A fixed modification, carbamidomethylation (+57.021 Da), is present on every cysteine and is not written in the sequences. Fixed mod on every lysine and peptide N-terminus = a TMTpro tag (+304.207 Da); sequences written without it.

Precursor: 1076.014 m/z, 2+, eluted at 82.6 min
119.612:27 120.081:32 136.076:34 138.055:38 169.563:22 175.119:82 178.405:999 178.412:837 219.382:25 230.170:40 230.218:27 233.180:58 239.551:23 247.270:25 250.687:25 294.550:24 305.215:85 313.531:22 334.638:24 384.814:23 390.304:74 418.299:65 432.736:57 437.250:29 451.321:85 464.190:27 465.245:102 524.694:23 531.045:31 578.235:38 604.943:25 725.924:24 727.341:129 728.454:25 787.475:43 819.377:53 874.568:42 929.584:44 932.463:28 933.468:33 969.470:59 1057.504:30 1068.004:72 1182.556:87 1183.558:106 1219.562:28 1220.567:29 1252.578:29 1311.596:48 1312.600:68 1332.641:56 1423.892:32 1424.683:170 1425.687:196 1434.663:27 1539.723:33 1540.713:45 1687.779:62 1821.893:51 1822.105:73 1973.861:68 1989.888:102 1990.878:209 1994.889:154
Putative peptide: CFDLESYLQLNCER (99%)
Modifications: only the fixed ones
Molecular formula: C86[13C]7H144N22[15N]2O30S2
Calculated monoisotopic mass: 2150.0097 Da
Matched intensity: 30%
Cleavages seen: 10 of 13
Stretches of unproven order: S6-Y7, Q9-L10, C12-E13
Ion assignments: {"175.12": "y1", "464.19": "y3", "578.24": "y4", "819.38": "y6", "932.46": "y7", "1182.56": "y9", "1311.60": "y10", "1424.68": "y11", "1539.72": "y12", "465.25": "b1", "727.34": "b3", "969.47": "b5", "1219.56": "b7", "1332.64": "b8", "437.25": "a1", "120.08": "immonium F", "136.08": "immonium Y", "305.22": "intact tag", "1183.56": "y9+i", "1220.57": "b7+i", "1312.60": "y10+i", "1425.69": "y11+i", "1540.71": "y12+i"}

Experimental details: The sample was obtained from Homo sapiens. Sample conditions: strain: HCT116; material: cell lysate; extract: soluble fraction after 48-58 °C heat gradient; multiplexed treatments: water control, O-acetyl-ADP-ribose, ADP-ribose, nicotinamide, NAD, AMP (1 mM each). The digesting enzyme was trypsin. Fragmentation: HCD; instrument: Orbitrap Fusion Lumos.